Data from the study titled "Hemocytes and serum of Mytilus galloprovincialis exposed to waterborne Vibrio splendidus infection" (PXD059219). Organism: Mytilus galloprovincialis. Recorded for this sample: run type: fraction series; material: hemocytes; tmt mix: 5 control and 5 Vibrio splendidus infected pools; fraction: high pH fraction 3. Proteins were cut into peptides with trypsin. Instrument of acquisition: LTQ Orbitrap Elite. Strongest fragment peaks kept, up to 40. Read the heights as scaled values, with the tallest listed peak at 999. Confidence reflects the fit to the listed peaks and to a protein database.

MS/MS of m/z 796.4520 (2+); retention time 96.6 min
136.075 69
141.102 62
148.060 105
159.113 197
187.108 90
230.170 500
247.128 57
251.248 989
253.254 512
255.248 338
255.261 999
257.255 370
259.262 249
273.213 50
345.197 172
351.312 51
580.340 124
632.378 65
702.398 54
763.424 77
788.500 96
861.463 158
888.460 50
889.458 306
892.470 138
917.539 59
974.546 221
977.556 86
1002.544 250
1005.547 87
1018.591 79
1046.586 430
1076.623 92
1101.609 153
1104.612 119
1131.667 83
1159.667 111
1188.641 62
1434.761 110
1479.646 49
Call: (tmt)-DNK(tmt)TELVSVE (probable)
Modified residues: a TMT 6/10/11-plex tag on the N-terminus and a TMT 6/10/11-plex tag on K3
Chemical formula: C63[13C]8H120N14[15N]2O24
Calculated mass: 1590.8870 Da
Precursor error: +1.5 ppm
Backbone bonds with an ion: 6 of 9
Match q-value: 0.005
Species: Mytilus galloprovincialis
Observed mass: 1590.889 Da
Peak identities: y1 (148.060), tag ion (230.170), y2 (247.128), b1 (345.197), b6^2+ (580.340), a3 (788.500), b4 (917.539), a5 (1018.591), b5 (1046.586), a6 (1131.667), b6 (1159.667)